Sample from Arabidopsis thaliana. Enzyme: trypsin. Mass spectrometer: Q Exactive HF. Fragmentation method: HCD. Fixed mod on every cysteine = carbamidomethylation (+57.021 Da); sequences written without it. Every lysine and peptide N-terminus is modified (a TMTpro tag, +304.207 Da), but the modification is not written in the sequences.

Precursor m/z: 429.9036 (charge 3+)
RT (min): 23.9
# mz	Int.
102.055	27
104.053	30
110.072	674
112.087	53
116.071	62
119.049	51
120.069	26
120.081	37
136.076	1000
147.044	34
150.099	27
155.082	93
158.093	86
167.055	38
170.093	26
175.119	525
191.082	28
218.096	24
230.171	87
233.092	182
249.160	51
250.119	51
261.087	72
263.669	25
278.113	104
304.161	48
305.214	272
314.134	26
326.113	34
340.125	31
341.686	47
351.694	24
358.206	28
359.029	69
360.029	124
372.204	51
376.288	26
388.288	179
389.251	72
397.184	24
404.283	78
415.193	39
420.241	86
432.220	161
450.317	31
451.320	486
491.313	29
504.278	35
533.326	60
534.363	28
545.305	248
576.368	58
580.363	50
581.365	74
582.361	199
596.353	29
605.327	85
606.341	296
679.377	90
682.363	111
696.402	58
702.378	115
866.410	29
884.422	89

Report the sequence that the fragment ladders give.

The precursor ion at m/z 429.9036 carries charge 3+, so its neutral mass is 1286.689 Da.

Stepping through the y ions from the C-terminus, beginning from water plus a proton (19.018):
y1 175.119: +156.101 = R
y2 304.161: +129.042 = E
y3 432.220: +128.059 = Q
y4 545.305: +113.085 = L/I
y5 682.363: +137.058 = H
y7 884.422: +202.059 = a gap consistent with A + M, or D + S
From the last y ion up to MH+: 403.27 = V with the terminal +304.21

The b series goes from the N-terminus, and its starting value is a proton (1.007):
b1 404.283: +403.276 = V with the terminal +304.21
b2 491.313: +87.030 = S
b3 606.341: +115.028 = D

The assignment is VSDHLQER, and calculation gives its mass as 1286.690 Da. The mass differences alone cannot distinguish L from I.

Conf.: 99%
Fragment ions: 102.055 imm. E, 110.072 imm. H, 112.087 imm. R-NH3, 158.093 y_1-NH3, 175.119 y_1, 304.161 y_2, 305.214 tag ion, 340.125 SDH internal, 341.686 y_5(2+), 372.204 b_4(2+), 376.288 a_1, 404.283 b_1, 415.193 y_3-NH3, 432.220 y_3, 491.313 b_2, 545.305 y_4, 606.341 b_3, 682.363 y_5, 866.410 y_7-H2O, 884.422 y_7